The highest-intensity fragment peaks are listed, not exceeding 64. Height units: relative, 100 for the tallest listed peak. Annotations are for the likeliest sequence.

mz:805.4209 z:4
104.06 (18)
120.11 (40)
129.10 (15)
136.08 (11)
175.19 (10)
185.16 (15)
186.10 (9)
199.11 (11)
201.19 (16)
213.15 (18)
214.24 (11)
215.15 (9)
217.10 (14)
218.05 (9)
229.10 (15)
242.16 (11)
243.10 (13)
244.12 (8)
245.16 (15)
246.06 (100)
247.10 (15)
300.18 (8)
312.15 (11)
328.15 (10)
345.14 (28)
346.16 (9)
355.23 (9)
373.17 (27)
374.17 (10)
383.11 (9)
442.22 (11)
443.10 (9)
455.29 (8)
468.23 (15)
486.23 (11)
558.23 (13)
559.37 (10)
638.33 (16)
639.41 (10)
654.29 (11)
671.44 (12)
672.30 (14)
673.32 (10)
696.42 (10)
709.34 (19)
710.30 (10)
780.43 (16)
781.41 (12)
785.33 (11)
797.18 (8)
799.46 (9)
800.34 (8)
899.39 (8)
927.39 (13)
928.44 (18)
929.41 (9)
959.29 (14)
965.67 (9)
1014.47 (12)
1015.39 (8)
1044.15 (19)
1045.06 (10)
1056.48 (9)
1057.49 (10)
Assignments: 246.06 [b2]; 120.11 [immonium F]; 345.14 [b3]; 709.34 [y7]; 780.43 [y8]; 638.33 [y6]; 129.10 [y1-H2O]; 468.23 [y4]; 927.39 [y9]; 243.10 [y2-NH3]; 1014.47 [y10]; 442.22 [b4]; 242.16 [y2-H2O]; 710.30 [y7 13C]; 355.23 [y7^2]; 797.18 [y22^3]; 1015.39 [y10 13C]
Best candidate: MNVPFQLADNTLDKVFLEESFAAGLHALK 0.90
Formula: C147H228N36O43S | Precursor mass error: +2.0 ppm | Matched intensity: 38% | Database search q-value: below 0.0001 | Measured neutral mass: 3217.654 Da | Residues whose order the peaks leave open: M1-N2, F5-L7, A8-E19, G24-L25, H26-K29

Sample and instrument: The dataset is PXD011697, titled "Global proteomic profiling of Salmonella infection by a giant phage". Derived from Salmonella phage SPN3US. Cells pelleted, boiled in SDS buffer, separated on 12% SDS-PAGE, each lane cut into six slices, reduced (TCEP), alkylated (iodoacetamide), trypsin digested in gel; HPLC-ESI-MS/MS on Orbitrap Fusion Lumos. Sample details: material: cells; medium: M9CA medium with glucose. Digestion of the proteins employed trypsin. The instrument was Orbitrap Fusion Lumos. Expect fragment mass errors of up to 0.5 m/z.